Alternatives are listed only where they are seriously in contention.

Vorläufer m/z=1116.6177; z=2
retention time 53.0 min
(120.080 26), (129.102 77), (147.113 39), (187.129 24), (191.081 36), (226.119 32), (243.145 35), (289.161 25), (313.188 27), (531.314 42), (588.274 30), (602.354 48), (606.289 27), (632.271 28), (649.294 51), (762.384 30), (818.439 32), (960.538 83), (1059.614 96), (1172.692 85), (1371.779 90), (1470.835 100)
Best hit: [Carbamyl]-FTNKDIVAQIVSASIAGDIVK (moderate, 75%); FTNK[Carbamyl]DIVAQIVSASIAGDIVK (very low, 10%)
Neutral mass: 2231.221 Da
Peak assignments, taking the likeliest candidate: 1470.835 is y15, 1059.614 is y11, 1371.779 is y14, 1172.692 is y12, 960.538 is y10, 129.102 is y1-H2O, 649.294 is b5, 602.354 is y6, 531.314 is y5, 147.113 is y1, 191.081 is b1, 243.145 is int(NK), 762.384 is b6, 632.271 is b5-NH3, 313.188 is int(AQI), 120.080 is immonium F

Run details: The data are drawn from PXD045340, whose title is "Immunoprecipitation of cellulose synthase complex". Sample source (organism): Arabidopsis thaliana. Recorded for this sample: material: seedlings; genotype: expressing LTi6b-GFP; treatment: control bait LTi6b-GFP; time: 10 days old; extract: GFP-Trap immunoprecipitation, on-bead trypsin digest. Cleavage enzyme: trypsin. Instrument used: Q Exactive. Fragmentation used: HCD.